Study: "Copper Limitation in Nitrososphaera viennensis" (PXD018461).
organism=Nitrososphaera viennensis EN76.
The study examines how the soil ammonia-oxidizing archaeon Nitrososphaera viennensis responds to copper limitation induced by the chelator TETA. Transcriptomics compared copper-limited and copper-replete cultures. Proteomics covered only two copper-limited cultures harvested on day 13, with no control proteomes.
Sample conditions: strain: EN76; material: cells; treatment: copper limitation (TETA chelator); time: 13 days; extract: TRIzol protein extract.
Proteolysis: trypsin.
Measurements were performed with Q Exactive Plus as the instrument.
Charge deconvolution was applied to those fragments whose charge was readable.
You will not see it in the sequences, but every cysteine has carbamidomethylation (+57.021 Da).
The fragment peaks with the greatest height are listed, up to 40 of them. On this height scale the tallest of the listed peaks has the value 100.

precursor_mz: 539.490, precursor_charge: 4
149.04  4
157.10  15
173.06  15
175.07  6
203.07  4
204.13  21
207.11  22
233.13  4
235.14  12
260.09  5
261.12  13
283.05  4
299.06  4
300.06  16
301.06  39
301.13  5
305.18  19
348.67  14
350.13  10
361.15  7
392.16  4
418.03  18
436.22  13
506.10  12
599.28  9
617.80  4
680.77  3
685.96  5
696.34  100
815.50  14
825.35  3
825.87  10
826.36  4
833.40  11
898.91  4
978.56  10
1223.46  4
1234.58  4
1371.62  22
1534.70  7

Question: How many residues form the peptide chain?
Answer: Its length is 18 residues.

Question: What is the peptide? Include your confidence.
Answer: VGDSFDYHCQLHPYMTGK (confidence 0.99)

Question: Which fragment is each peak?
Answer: 157.10 b(2) | 173.06 int(GD) | 175.07 int(DS-CO) | 203.07 int(DS) | 204.13 y(2) | 233.13 int(PY-CO) | 260.09 int(GDS) | 261.12 int(PY) | 301.13 int(YH) | 305.18 y(3) | 348.67 y(6)++ | 350.13 int(DSF) | 392.16 int(PYM) | 436.22 y(4) | 599.28 y(5) | 617.80 y(10)++ | 685.96 y(17)+++ | 696.34 y(6) | 825.35 y(13)++ | 833.40 y(7) | 898.91 y(14)++ | 1234.58 y(10) | 1371.62 y(11) | 1534.70 y(12)

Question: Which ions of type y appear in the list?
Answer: y2, y3, y4, y5, y6, y7, y10, y11, y12, y13, y14 and y17.